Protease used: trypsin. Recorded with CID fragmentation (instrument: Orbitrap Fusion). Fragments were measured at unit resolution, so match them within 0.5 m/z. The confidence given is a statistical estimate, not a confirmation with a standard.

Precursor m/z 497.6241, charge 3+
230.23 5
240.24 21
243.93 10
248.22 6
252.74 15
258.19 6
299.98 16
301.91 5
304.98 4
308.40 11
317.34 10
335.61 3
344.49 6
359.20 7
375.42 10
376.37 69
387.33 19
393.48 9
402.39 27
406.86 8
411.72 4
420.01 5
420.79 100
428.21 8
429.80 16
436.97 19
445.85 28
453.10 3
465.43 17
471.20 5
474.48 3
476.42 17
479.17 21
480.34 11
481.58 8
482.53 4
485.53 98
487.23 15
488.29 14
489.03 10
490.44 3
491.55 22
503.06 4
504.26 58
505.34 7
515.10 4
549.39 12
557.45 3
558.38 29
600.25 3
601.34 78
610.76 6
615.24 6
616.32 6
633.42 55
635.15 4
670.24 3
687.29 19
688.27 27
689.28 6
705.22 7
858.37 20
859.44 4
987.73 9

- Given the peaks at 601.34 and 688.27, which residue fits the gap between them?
  The gap is 86.93, which matches serine (S), residue mass 87.03.

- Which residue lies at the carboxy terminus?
  K, lysine.

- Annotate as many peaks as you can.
  y2(2+) = 252.74, y3(2+) = 317.34, y1-NH3 = 359.20, y1 = 376.37, y4(2+) = 402.39, b6-H2O(2+) = 420.79, b6(2+) = 429.80, y5-H2O(2+) = 436.97, y5(2+) = 445.85, b3-NH3 = 471.20, b7-H2O(2+) = 485.53, y2-NH3 = 487.23, y2 = 504.26, y2 13C = 505.34, b8-H2O(2+) = 549.39, b8(2+) = 558.38, b4 = 601.34, y3-NH3 = 616.32, y3 = 633.42, b5 = 688.27, b5 13C = 689.28, b6 = 858.37, b6 13C = 859.44

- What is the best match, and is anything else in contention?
  (+229.16)-NSGLSK(+42.01)EQK(+229.16) (prob. 0.99)

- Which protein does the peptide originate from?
  Histone acetyltransferase KAT7 (KAT7, O95251), residues 272 to 280.

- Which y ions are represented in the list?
  y1, y2, y3, y4 and y5.

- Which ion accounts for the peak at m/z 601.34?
  You are looking at b4 at m/z 601.34, which corresponds to the first 4 residues (NSGL), charge 1+.